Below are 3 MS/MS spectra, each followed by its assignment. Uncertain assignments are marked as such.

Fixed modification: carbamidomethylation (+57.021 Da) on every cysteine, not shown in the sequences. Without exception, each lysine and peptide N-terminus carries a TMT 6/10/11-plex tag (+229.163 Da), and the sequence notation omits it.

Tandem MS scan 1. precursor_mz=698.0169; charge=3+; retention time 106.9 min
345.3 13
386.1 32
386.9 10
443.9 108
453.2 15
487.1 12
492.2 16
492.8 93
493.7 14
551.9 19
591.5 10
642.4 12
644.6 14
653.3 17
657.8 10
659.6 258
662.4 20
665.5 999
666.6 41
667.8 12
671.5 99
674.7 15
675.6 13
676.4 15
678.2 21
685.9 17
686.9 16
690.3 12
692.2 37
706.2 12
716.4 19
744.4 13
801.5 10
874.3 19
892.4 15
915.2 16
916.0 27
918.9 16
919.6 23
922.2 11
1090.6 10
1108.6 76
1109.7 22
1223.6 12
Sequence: DKS[+79.9663]DSETEGLVFAR
Reliability: 0.99
Monoisotopic mass: 2091.0291 Da
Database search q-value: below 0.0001
Organism: Mus musculus
Neutral mass: 2091.029 Da
What each peak is: 1108.6 is y(10) | 492.8 is b(4)(2+) | 386.1 is b(3)-98(2+) | 443.9 is b(4)-98(2+) | 665.5 is precursor-98(3+) | 692.2 is precursor-18(3+) | 1109.7 is y(10) M+1

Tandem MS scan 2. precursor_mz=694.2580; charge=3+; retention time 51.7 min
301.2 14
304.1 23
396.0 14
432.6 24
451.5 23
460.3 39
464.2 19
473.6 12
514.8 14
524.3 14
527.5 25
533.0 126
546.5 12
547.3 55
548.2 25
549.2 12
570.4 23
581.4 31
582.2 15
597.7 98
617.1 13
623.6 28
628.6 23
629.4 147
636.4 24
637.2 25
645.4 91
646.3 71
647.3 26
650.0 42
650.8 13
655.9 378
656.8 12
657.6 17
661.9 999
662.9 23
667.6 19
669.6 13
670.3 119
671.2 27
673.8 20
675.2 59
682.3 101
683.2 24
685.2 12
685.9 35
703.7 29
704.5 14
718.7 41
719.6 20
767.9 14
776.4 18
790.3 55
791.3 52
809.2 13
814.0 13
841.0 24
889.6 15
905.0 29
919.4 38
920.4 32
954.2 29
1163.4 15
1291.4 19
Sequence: APES[+79.9663]DT[+79.9663]GDEDQDQER
Reliability: 0.99
Monoisotopic mass: 2079.7510 Da
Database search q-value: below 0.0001
Organism: Mus musculus
Neutral mass: 2079.752 Da
What each peak is: 304.1 is y(2) | 547.3 is y(4) | 675.2 is y(5) | 790.3 is y(6) | 919.4 is y(7) | 460.3 is y(7)(2+) | 527.5 is b(3) | 703.7 is b(10)(2+) | 645.4 is y(11)-98(2+) | 533.0 is b(8)-98(2+) | 597.7 is b(9)-98(2+) | 718.7 is b(11)-98(2+) | 905.0 is b(14)-98(2+) | 661.9 is precursor-98(3+) | 548.2 is y(4) M+1

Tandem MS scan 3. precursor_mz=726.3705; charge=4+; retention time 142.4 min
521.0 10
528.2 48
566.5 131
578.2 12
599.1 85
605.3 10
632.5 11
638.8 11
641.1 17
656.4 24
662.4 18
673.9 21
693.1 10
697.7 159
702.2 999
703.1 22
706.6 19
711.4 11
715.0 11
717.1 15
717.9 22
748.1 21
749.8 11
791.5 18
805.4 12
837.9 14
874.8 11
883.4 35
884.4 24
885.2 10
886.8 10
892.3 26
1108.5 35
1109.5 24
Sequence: SLPELDRDKS[+79.9663]DSETEGLVFAR
Reliability: 0.65
Other contenders: SLPELDRDKSDS[+79.9663]ETEGLVFAR (0.25); SLPELDRDKSDSET[+79.9663]EGLVFAR (0.05)
The peaks do not settle the modification site.
Organism: Mus musculus
Neutral mass: 2901.453 Da
What each peak is, taking the likeliest candidate: 1108.5 is y(10) | 673.9 is y(15)(3+) | 656.4 is b(4) | 599.1 is b(11)(3+) | 528.2 is b(10)-98(3+) | 566.5 is b(11)-98(3+) | 702.2 is precursor-98(4+) | 1109.5 is y(10) M+1

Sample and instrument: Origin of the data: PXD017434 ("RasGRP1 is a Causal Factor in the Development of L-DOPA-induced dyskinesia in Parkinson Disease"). This one is from Mus musculus. Sample details: material: striatum; treatment: L-DOPA; extract: phosphopeptide enrichment (Fe-NTA). The peptides result from digestion with trypsin. Instrument and fragmentation method: Orbitrap Fusion, CID. Low-resolution MS/MS; allow 0.5 m/z on fragment masses.